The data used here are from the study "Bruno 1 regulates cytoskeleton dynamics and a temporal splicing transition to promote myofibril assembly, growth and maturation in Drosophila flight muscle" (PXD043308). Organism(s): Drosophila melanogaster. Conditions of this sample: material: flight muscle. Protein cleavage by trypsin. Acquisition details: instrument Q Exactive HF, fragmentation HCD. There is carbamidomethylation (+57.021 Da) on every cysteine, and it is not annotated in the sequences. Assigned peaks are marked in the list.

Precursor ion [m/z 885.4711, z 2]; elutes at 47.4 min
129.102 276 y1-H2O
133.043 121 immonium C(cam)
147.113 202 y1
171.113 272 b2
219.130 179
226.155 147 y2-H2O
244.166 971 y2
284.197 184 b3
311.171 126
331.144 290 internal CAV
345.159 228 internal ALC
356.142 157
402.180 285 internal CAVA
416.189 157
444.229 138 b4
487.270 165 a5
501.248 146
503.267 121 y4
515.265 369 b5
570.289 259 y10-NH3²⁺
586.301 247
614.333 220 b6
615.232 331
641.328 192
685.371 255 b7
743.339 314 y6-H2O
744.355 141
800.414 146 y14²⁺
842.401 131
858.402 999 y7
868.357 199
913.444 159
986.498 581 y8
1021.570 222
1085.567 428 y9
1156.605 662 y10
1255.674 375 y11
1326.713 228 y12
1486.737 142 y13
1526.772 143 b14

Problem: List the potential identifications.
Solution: VALCAVAVKPEEMQPK
Confidence in the match: high

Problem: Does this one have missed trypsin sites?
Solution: Count: 0.